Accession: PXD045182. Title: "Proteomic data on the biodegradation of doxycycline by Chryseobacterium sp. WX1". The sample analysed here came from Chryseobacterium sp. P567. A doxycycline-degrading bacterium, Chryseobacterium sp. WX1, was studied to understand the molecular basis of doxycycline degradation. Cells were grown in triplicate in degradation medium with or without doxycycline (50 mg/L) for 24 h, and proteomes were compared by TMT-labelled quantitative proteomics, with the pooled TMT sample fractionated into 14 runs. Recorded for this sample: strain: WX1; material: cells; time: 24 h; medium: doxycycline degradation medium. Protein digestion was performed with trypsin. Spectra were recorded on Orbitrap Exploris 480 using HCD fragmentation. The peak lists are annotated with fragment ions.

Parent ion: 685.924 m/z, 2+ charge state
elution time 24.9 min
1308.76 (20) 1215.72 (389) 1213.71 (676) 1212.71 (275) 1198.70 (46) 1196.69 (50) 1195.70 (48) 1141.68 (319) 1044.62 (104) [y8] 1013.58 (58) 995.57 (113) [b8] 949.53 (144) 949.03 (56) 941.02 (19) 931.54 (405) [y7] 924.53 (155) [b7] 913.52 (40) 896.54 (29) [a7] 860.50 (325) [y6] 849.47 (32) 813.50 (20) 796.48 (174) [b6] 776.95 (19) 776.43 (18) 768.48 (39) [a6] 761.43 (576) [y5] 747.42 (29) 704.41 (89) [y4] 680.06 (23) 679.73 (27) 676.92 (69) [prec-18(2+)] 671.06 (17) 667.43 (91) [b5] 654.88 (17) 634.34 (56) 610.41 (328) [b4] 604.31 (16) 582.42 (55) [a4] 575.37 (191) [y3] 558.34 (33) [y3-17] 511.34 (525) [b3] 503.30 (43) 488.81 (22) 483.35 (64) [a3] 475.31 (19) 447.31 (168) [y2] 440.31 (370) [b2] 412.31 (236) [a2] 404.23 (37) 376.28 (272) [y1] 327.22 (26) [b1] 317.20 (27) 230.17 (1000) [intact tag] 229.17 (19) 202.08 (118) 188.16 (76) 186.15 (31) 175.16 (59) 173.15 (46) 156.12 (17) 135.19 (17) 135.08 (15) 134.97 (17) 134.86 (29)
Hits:
* [+229.1629]-PIAVGEQAK[+229.1629] | near certain, 99%
PTMs: a TMT 6/10/11-plex tag on the N-terminus and a TMT 6/10/11-plex tag on K9 | Molecular formula: C56[13C]8H109N13[15N]2O17 | Intensity explained: 64% | Neutral mass: 1369.833 Da